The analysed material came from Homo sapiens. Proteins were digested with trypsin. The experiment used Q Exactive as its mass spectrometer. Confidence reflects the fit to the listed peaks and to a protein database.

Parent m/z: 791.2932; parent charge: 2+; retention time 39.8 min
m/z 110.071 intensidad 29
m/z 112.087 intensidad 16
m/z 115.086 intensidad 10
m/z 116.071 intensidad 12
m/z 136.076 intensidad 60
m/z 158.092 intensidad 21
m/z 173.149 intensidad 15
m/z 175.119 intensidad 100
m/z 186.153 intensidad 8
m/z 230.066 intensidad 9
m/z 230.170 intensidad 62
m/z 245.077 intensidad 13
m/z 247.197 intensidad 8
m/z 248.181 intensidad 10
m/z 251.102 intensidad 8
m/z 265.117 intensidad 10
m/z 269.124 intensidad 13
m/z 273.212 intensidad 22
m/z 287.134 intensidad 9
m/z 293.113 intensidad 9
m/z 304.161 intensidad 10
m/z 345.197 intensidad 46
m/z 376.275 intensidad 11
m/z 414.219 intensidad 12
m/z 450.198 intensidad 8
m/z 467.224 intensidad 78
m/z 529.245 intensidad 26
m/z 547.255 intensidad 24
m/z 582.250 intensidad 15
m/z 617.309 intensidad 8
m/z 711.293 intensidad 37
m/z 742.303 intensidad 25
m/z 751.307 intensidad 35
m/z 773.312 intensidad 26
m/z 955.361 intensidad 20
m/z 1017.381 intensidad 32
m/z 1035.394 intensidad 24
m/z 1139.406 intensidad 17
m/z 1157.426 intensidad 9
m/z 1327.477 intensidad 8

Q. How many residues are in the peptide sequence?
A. 10 residues.

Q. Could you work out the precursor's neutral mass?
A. 1580.572 Da, the result of (m/z minus 1.00728) times 2.

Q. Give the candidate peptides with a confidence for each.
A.
1) [TMT6plex]-DS[Phospho]DEDEDYER, probability 99%

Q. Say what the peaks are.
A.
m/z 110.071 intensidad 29 [none]
m/z 112.087 intensidad 16 [Imm-R-NH3]
m/z 115.086 intensidad 10 [none]
m/z 116.071 intensidad 12 [none]
m/z 136.076 intensidad 60 [Imm-Y]
m/z 158.092 intensidad 21 [y1-NH3]
m/z 173.149 intensidad 15 [none]
m/z 175.119 intensidad 100 [y1]
m/z 186.153 intensidad 8 [none]
m/z 230.066 intensidad 9 [none]
m/z 230.170 intensidad 62 [cleaved tag]
m/z 245.077 intensidad 13 [int. DE]
m/z 247.197 intensidad 8 [none]
m/z 248.181 intensidad 10 [none]
m/z 251.102 intensidad 8 [none]
m/z 265.117 intensidad 10 [int. YE-CO]
m/z 269.124 intensidad 13 [none]
m/z 273.212 intensidad 22 [none]
m/z 287.134 intensidad 9 [y2-NH3]
m/z 293.113 intensidad 9 [int. YE]
m/z 304.161 intensidad 10 [y2]
m/z 345.197 intensidad 46 [b1]
m/z 376.275 intensidad 11 [none]
m/z 414.219 intensidad 12 [b2-H3PO4]
m/z 450.198 intensidad 8 [y3-NH3]
m/z 467.224 intensidad 78 [y3]
m/z 529.245 intensidad 26 [b3-H3PO4]
m/z 547.255 intensidad 24 [none]
m/z 582.250 intensidad 15 [y4]
m/z 617.309 intensidad 8 [none]
m/z 711.293 intensidad 37 [y5]
m/z 742.303 intensidad 25 [precursor-H3PO4++]
m/z 751.307 intensidad 35 [none]
m/z 773.312 intensidad 26 [b5-H3PO4]
m/z 955.361 intensidad 20 [y7]
m/z 1017.381 intensidad 32 [b7-H3PO4]
m/z 1035.394 intensidad 24 [none]
m/z 1139.406 intensidad 17 [y9-H3PO4]
m/z 1157.426 intensidad 9 [none]
m/z 1327.477 intensidad 8 [none]

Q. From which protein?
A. Splicing factor 45 (RBM17, Q96I25), residues 154 to 163.

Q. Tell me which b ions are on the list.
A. b1.